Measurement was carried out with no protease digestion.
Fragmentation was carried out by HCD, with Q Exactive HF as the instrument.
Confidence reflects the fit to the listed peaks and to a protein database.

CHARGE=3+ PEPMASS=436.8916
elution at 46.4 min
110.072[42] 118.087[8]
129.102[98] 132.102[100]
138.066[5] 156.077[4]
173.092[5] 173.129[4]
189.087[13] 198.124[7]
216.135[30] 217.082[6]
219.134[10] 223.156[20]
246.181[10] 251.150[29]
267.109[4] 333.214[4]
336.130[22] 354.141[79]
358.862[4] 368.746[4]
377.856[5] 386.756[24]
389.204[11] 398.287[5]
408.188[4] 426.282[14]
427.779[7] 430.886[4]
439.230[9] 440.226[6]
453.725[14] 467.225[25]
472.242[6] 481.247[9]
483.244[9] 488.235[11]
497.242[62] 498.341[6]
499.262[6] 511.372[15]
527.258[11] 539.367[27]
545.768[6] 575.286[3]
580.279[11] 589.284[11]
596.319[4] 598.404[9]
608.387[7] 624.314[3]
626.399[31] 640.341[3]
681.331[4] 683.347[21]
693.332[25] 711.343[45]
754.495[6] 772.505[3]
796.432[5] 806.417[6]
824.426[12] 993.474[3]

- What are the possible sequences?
  SEHLPARDSPSL (99%)

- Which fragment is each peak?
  {"132.102": "y(1)", "219.134": "y(2)", "217.082": "b(2)", "354.141": "b(3)", "467.225": "b(4)", "453.725": "b(8)++", "993.474": "b(9)", "497.242": "b(9)++", "545.768": "b(10)++", "589.284": "b(11)++", "824.426": "y(8)-H2O", "336.130": "b(3)-H2O", "488.235": "b(9)-H2O++", "580.279": "b(11)-H2O++", "189.087": "a(2)", "439.230": "a(4)", "430.886": "precursor-H2O+++", "223.156": "int HL-CO", "251.150": "int HL", "267.109": "int EH", "440.226": "int PARD", "527.258": "int PARDS", "624.314": "int PARDSP", "110.072": "imm H"}